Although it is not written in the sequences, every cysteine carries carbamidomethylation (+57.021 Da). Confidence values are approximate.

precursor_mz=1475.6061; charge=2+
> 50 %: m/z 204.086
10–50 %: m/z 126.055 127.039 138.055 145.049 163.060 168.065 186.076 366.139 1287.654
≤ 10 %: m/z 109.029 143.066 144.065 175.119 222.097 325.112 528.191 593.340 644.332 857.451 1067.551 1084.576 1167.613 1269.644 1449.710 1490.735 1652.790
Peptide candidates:
#1 LN[Glycan:HexNAc2Hex9]YTGTFIR isolated at M+1 (0.90)
Elemental formula: C120H193N15O69
Residues the ladder does not order: L1-N2, Y3-T4, G5-I8
Marked peaks: ox HexNAc fragment = 138.06, ox HexNAc fragment = 144.07, ox HexNAc-2H2O = 168.07, y1 = 175.12, ox HexNAc-H2O = 186.08, ox HexNAc = 204.09, ox HexHexNAc = 366.14, ox Hex2HexNAc = 528.19, y5 = 593.34, Y1^2 = 644.33, y7 = 857.45, Y0 = 1084.58, Y1 = 1287.65, Y2 = 1490.74, Y3 = 1652.79

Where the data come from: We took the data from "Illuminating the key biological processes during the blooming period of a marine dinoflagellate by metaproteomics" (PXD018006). Organism(s): Prorocentrum donghaiense. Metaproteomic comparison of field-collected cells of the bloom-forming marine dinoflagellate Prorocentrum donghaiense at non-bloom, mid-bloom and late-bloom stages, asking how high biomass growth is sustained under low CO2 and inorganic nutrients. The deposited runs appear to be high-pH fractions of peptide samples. Sample conditions: material: cells (field phytoplankton); setting: coastal sea, dinoflagellate bloom area; extract: tryptic peptides, high-pH reversed-phase fraction. Proteolysis: trypsin. Spectra were recorded on Q Exactive HF using HCD fragmentation.